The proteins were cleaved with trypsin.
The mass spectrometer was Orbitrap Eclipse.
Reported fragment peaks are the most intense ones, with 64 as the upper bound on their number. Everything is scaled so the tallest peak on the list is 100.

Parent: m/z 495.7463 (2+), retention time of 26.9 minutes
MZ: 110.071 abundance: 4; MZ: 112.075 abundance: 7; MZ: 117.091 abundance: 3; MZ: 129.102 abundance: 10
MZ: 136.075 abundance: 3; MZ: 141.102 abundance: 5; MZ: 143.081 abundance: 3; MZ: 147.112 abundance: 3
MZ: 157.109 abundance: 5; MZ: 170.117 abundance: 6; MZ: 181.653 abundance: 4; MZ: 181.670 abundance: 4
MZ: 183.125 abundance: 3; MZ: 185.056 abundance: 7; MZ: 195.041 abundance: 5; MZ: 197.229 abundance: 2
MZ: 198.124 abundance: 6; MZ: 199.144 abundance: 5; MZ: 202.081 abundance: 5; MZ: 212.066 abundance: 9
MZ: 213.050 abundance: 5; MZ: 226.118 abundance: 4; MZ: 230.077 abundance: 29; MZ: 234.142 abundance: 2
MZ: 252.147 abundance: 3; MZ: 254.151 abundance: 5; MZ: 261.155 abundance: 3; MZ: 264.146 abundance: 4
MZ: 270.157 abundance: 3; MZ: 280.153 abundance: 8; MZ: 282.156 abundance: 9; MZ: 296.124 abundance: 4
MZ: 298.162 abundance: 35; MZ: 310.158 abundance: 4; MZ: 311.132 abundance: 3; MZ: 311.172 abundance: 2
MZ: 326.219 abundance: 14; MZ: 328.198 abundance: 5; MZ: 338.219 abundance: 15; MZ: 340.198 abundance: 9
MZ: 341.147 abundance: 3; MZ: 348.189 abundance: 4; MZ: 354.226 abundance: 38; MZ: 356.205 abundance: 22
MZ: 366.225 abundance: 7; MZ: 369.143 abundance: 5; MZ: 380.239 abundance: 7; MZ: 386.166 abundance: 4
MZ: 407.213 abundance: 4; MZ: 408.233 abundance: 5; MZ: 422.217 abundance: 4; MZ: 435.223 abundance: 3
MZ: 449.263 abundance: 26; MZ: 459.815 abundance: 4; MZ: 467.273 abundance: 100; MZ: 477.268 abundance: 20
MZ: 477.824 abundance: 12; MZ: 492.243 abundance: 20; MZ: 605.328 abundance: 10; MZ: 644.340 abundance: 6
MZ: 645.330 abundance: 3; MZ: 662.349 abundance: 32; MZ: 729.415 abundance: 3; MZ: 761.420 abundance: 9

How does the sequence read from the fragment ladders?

Neutral precursor mass: 989.478 Da, from m/z 495.7463 at charge 2+.

y ladder from the C-terminus, baseline water + proton = 19.018:
y1 147.112: +128.094 = K
y2 261.155: +114.043 = N
y3 348.189: +87.034 = S
y4 435.223: +87.034 = S
y5 492.243: +57.020 = G
y6 605.328: +113.085 = L/I
y7 662.349: +57.021 = G
y8 761.420: +99.071 = V
What remains between the final y ion and the whole peptide (MH+)? 229.07 = a mass that would fit D + N

From the N-terminus, the b series, with one proton (1.007) as its origin:
b2 230.077: +229.070 = a mass that would fit D + N
b? 386.166: +156.089 = a mass that would fit R, or G + V

Putting the steps together: <gap 229.070>VGLGSSNK. This is not a full sequence. I and L are not distinguished.

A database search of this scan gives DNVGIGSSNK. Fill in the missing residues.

Gap 229.070 -> DN (229.070)
Whole peptide: calculated 989.478 Da, measured 989.478.

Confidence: near certain, 99%
Fragment annotation:
  129.102 y(1)-H2O+
  147.112 y(1)+
  202.081 a(2)+
  212.066 b(2)-H2O+
  213.050 b(2)-NH3+
  230.077 b(2)+
  261.155 y(2)+
  311.132 b(3)-H2O+
  348.189 y(3)+
  369.143 b(4)-NH3+
  386.166 b(4)+
  435.223 y(4)+
  492.243 y(5)+
  605.328 y(6)+
  644.340 y(7)-H2O+
  645.330 y(7)-NH3+
  662.349 y(7)+
  761.420 y(8)+